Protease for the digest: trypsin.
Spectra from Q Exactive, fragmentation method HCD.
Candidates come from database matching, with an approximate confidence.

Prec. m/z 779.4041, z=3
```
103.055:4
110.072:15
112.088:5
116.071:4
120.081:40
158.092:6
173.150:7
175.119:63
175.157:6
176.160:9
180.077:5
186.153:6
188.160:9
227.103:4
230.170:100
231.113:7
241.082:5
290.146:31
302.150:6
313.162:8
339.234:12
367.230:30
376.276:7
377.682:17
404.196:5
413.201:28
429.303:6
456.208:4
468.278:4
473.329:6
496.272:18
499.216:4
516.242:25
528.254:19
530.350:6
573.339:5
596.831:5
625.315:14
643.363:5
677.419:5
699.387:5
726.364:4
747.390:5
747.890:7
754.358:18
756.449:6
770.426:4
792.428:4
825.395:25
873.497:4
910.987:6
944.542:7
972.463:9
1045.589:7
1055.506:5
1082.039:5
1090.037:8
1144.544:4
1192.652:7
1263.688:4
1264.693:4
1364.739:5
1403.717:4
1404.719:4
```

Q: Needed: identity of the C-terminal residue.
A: Arginine, R.

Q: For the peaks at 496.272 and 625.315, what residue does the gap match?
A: Here the gap is 129.043, a match for glutamate (E) with its residue mass of 129.043.

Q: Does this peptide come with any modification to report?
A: Yes. Modification list: a TMT 6/10/11-plex tag on the N-terminus and a TMT 6/10/11-plex tag on K12.

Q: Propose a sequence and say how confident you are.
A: {"(tmt)-HEEEAFTAFTAK(tmt)PEDR": "confident, 99%"}

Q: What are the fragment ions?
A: 175.119 is y_1 +R | 290.146 is y_2 +D | 516.242 is y_4 +PE | 873.497 is y_5 +K(tmt) | 944.542 is y_6 +A | 1045.589 is y_7 +T | 1192.652 is y_8 +F | 596.831 is y_8(2+) | 1263.688 is y_9 +A | 1364.739 is y_10 +T | 367.230 is b_1 +(tmt)-H | 496.272 is b_2 +E | 625.315 is b_3 +E | 313.162 is b_3(2+) | 754.358 is b_4 +E | 377.682 is b_4(2+) | 825.395 is b_5 +A | 413.201 is b_5(2+) | 972.463 is b_6 +F | 1144.544 is b_8 +TA | 910.987 is b_12(2+) | 158.092 is y_1-NH3 | 499.216 is y_4-NH3 | 747.890 is y_11-NH3(2+) | 404.196 is b_5-H2O(2+) | 1055.506 is b_7-H2O | 528.254 is b_7-H2O(2+) | 339.234 is a_1 | 468.278 is a_2 | 726.364 is a_4 | 227.103 is int(PE) | 429.303 is int(AK(tmt)) | 530.350 is int(TAK(tmt)) | 677.419 is int(FTAK(tmt)) | 699.387 is int(K(tmt)PED) | 110.072 is H immonium | 112.088 is R-NH3 immonium | 120.081 is F immonium | 230.170 is intact tag | 1264.693 is y_9 M+1

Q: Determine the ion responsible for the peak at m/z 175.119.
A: At m/z 175.119 the ion is y_1, which denotes the last residue (R), charge 1+.

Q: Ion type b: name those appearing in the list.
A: b1, b2, b3, b4, b5, b6, b8 and b12.

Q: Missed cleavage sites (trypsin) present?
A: None present.

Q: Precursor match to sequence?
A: The calculated value is m/z 779.4023, and the resulting error is +2.3 ppm.